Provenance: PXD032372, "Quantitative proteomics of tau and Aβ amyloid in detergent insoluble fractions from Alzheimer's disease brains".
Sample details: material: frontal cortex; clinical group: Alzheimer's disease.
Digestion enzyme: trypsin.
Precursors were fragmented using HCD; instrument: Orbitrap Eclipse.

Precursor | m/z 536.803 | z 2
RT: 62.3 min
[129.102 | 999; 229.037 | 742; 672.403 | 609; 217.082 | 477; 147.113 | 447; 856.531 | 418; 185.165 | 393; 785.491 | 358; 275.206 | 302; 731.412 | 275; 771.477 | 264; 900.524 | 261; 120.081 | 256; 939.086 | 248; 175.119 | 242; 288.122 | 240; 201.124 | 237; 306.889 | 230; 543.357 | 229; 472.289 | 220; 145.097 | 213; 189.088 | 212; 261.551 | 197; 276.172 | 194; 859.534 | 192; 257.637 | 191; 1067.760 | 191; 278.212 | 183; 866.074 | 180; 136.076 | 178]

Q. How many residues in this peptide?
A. Number of residues: 10.

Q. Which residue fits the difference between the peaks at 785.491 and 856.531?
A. The separation is 71.040, consistent with alanine (A) at residue mass 71.037.

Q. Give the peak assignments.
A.
175.119  y1
472.289  y4
672.403  y6
785.491  y7
856.531  y8
217.082  b2
288.122  b3
189.088  a2

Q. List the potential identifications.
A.
1) SEALSLPTVR (very high, 99%)

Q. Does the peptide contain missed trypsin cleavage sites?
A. No.